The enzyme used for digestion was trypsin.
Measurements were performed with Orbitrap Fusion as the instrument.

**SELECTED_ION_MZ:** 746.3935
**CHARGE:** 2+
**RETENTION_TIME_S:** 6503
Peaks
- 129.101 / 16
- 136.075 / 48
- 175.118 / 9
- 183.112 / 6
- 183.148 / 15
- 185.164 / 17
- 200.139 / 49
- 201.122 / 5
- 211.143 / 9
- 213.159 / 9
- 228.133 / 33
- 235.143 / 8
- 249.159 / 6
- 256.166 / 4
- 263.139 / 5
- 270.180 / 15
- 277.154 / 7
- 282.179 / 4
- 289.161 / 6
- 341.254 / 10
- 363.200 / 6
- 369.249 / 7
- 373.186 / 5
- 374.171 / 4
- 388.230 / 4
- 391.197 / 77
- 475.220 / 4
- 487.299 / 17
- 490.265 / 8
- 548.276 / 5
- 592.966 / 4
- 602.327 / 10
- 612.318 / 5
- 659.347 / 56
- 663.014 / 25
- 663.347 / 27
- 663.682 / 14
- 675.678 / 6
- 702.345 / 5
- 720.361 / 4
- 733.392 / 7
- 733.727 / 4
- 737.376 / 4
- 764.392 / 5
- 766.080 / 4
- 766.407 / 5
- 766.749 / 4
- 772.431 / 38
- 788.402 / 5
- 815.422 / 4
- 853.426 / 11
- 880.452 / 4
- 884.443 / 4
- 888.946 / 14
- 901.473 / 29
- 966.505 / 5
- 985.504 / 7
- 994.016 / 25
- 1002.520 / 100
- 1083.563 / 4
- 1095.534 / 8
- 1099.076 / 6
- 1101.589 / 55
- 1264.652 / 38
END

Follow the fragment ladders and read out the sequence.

Precursor (2+) at m/z 746.3935: neutral mass 1490.772 Da.

y series (read from the C-terminus; start 19.018, water plus a proton):
y1 175.118: +156.100 = R
y2 289.161: +114.043 = N
y3 388.230: +99.069 = V
y4 487.299: +99.069 = V
y5 602.327: +115.028 = D
y6 659.347: +57.020 = G
y7 772.431: +113.084 = L/I
y8 901.473: +129.042 = E
y9 1002.520: +101.047 = T
y10 1101.589: +99.069 = V
y11 1264.652: +163.063 = Y
Gap from the last y ion to MH+: 227.13 = a gap (could be A + R, or L/I + N, or Q + V, in either order)

Take a proton (1.007) as the start and read the b series from the N-terminus:
b2 228.133: +227.126 = a gap (could be A + R, or L/I + N, or Q + V, in either order)
b3 391.197: +163.064 = Y
b4 490.265: +99.068 = V
b6 720.361: +230.096 = a gap (could be E + T, or M + V, in either order)

The steps fix [227.126]YVTELGDVVNR, where a mass stands for residues that they leave open. L stands for leucine or isoleucine, which have the same mass.

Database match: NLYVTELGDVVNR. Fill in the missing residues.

NL accounts for the 227.126 gap (calc. 227.127).
Total: 1490.773 Da calculated, 1490.772 Da from the precursor.

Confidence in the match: high
Labelled peaks: 175.118 -> y1, 289.161 -> y2, 388.230 -> y3, 487.299 -> y4, 602.327 -> y5, 659.347 -> y6, 772.431 -> y7, 901.473 -> y8, 1002.520 -> y9, 1101.589 -> y10, 1264.652 -> y11, 228.133 -> b2, 391.197 -> b3, 490.265 -> b4, 720.361 -> b6, 884.443 -> y8-17, 373.186 -> b3-18, 374.171 -> b3-17, 702.345 -> b6-18, 815.422 -> b7-18, 200.139 -> a2, 363.200 -> a3, 183.112 -> internal-VT-18, 201.122 -> internal-VT, 235.143 -> internal-YV-28, 249.159 -> internal-LY-28, 263.139 -> internal-YV, 277.154 -> internal-LY, 136.075 -> Y immonium